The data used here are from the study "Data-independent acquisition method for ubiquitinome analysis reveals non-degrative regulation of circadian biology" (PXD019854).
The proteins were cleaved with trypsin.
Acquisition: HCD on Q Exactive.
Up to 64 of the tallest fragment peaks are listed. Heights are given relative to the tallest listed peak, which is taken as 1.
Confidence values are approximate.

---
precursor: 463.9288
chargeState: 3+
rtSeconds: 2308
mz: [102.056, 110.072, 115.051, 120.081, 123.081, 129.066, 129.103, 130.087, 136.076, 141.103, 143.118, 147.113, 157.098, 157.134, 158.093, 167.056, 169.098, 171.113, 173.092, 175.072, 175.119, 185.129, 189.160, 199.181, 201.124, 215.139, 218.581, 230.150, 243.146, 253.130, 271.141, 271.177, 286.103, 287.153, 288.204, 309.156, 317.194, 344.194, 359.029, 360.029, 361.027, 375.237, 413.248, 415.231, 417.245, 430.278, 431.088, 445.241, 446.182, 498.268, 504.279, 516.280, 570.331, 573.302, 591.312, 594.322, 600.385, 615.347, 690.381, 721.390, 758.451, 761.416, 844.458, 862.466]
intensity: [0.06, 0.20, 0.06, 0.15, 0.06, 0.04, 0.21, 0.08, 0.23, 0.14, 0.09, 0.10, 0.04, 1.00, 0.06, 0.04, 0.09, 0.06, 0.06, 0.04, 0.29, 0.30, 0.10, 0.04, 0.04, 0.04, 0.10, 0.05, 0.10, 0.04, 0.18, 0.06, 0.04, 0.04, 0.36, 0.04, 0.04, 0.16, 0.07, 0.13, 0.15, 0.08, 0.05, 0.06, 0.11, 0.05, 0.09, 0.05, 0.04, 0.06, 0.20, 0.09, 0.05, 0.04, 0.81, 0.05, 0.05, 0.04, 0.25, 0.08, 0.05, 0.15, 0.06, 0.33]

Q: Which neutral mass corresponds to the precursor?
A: The expression (m/z − 1.00728) × 3 evaluates to 1388.765 Da.

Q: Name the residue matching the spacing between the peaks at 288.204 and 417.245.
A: Gap 129.041: glutamate (E), residue mass 129.043.

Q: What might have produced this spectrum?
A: {"AITK(gg)TAVSSELR": "99%"}

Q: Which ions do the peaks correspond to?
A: {"a2": 157.134, "y5": 591.312, "y2": 288.204, "y8": 862.466, "b2": 185.129, "y1": 175.119, "y6": 690.381, "y4": 504.279, "internal-TK(gg)": 344.194, "y7": 761.416, "y3": 417.245, "internal-AV-28": 143.118, "internal-TK(gg)TA": 516.280, "internal-TA": 173.092, "y1-17": 158.093, "immonium E": 102.056, "y8-18": 844.458, "internal-AV": 171.113, "y2-17": 271.177, "internal-K(gg)TA": 415.231, "internal-TK(gg)T": 445.241, "y10-18^2": 594.322, "internal-SS": 175.072, "y5-18^2": 287.153, "internal-IT": 215.139, "y5-18": 573.302}

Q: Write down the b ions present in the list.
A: b2.

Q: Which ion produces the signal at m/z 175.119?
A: What appears at m/z 175.119 is y1, namely the last residue (R), charge 1+.